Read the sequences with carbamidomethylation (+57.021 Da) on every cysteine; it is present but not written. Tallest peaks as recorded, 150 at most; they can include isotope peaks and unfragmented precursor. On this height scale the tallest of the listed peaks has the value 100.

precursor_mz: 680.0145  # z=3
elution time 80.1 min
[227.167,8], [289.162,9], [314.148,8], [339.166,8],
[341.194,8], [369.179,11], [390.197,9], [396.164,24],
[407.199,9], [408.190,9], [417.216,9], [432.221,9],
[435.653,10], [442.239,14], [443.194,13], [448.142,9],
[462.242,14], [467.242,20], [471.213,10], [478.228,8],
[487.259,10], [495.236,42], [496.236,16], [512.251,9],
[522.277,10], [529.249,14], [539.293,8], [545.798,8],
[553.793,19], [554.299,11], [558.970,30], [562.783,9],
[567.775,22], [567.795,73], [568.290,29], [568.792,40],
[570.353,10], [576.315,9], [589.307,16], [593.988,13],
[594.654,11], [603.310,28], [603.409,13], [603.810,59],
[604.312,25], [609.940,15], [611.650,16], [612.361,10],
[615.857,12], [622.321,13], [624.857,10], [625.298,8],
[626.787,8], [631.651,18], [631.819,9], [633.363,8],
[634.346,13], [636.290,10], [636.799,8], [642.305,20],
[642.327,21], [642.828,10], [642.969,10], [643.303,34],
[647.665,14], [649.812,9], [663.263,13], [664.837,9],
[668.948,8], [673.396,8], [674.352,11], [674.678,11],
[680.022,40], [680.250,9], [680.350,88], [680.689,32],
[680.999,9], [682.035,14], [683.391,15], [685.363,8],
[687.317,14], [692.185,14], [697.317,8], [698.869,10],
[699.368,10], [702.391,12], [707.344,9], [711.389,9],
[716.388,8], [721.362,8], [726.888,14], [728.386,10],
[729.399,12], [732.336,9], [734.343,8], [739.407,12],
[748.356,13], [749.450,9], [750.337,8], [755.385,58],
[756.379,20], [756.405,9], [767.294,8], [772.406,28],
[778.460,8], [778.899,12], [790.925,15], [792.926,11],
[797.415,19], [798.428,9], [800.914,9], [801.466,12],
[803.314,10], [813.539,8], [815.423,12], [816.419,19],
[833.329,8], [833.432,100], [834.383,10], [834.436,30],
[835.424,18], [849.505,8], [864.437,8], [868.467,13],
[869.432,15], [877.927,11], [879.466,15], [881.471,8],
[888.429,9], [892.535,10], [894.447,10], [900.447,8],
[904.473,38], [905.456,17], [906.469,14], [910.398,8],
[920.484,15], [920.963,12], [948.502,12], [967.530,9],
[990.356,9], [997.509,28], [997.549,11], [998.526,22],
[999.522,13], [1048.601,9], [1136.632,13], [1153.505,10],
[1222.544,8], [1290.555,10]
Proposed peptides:
  (-17.03)-QFHVFILEHAPFFTGHK (confidence 99%)
PTMs: cyclisation to pyroglutamate on the N-terminus
Monoisotopic mass: 2037.0261 Da
Mass error: -2.2 ppm
Share of listed intensity explained: 29%
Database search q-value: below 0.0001
Measured neutral mass: 2037.022 Da
Order taken from the database: Q1-H3, P11-F12, H16-K17
Ions assigned: y3 at 341.194; b3 at 396.164; y7²⁺ at 417.216; y4 at 442.239; a4 at 467.242; b4 at 495.236; b4 isotope at 496.236; y9-H2O²⁺ at 512.251; b9²⁺ at 567.795; y5 at 589.307; b10²⁺ at 603.310; b5 at 642.305; y11²⁺ at 642.327; y11²⁺ isotope at 642.828; y12²⁺ at 698.869; y12²⁺ isotope at 699.368; b6 at 755.385; y13²⁺ at 772.406; y7-H2O at 815.423; y7 at 833.432; y7 isotope at 834.436; b7 at 868.467; b15-NH3²⁺ at 869.432; b15²⁺ at 877.927; y15-H2O²⁺ at 881.471; y8 at 904.473; b8 at 997.509

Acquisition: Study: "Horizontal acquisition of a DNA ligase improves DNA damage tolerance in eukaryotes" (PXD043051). Species of origin: Adineta vaga. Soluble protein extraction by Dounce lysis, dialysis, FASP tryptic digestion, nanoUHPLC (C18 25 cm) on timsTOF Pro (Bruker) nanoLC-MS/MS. Sample conditions: material: whole animal soluble protein extract. Protease: trypsin. Which instrument? timsTOF Pro.